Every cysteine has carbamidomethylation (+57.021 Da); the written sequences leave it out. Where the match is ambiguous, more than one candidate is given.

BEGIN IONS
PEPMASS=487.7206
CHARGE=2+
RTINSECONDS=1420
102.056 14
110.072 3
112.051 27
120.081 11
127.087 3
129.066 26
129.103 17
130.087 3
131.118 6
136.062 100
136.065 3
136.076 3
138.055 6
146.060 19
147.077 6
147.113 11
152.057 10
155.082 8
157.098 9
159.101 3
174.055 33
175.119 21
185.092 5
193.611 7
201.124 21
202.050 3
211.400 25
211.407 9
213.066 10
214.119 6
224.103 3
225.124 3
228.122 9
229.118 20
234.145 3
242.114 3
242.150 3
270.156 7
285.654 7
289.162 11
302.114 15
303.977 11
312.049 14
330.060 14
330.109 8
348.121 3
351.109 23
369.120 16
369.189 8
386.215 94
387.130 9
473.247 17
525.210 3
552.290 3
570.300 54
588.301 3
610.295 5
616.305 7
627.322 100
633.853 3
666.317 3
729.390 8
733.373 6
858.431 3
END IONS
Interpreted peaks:
627.322,y7
386.215,y4
570.300,y6
175.119,y1
473.247,y5
102.056,a1
289.162,y3
387.130,b3-H2O
228.122,y5-H2O^2
330.109,b2-H2O
369.189,y4-NH3
285.654,y6^2
193.611,y4^2
610.295,y7-NH3
224.103,GPS-H2O internal
242.114,GPS internal
348.121,b2
552.290,y6-H2O
Candidates, best first:
* EW(+31.99)GPSPGGR | 0.90
Mods: dioxidation on W2
Precursor error: +1.3 ppm
Intensity explained: 41%
Backbone bonds with an ion: 6 of 8
Species: Mus musculus
Order not fixed by the main ion series: E1-W2

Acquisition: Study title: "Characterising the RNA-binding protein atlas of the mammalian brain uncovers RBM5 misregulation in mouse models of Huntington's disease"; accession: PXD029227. Species sampled: Mus musculus. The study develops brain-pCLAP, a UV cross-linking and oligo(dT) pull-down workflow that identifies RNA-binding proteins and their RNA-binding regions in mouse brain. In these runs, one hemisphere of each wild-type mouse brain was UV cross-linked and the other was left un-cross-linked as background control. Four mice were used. Recorded for this sample: material: brain hemisphere dissociated cells; genotype: wild type (R6/2 littermate); treatment: UV cross-linked (254 nm); extract: oligo(dT) pull-down of RNA-bound peptides; method: Q Exactive HF, C18 nanoLC, DDA. Peptides were generated by digestion with trypsin. Note that fragmentation was by HCD.